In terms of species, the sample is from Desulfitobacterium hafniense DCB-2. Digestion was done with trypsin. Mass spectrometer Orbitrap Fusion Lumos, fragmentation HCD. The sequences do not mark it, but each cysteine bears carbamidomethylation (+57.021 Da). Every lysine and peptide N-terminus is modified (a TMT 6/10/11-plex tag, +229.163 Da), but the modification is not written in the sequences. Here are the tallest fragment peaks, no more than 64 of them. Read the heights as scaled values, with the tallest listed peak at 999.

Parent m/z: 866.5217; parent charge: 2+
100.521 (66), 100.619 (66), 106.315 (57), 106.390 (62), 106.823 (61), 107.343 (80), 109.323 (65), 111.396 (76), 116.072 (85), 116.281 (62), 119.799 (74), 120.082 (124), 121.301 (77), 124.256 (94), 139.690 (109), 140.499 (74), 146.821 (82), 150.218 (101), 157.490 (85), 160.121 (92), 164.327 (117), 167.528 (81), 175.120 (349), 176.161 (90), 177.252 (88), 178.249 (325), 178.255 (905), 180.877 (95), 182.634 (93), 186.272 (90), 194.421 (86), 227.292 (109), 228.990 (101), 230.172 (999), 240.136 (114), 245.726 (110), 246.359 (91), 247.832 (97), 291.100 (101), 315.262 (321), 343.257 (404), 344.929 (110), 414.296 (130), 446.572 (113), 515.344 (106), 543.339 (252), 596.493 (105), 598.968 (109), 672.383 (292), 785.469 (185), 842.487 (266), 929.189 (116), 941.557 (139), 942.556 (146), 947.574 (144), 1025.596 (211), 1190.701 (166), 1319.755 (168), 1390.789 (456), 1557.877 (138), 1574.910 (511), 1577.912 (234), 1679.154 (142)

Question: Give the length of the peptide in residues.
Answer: Peptide length = 14 residues.

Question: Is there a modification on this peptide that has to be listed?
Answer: No.

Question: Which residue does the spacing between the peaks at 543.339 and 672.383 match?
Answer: Observed difference: 129.044. Matching residue: glutamate (E). Residue mass: 129.043.

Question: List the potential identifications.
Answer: LAEELGVTVLGFVR
P(correct): 99%
Other candidates: none in contention

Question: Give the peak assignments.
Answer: {"immonium F": 120.082, "y1": 175.120, "whole tag": 230.172, "a1": 315.262, "b1": 343.257, "b2": 414.296, "a3": 515.344, "b3": 543.339, "b4": 672.383, "b5": 785.469, "b6": 842.487, "b7": 941.557, "b7 isotope": 942.556, "y9": 947.574}

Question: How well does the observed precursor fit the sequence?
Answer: Computed m/z 866.5140, giving +8.9 ppm error.

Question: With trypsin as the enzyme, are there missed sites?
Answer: No site was missed.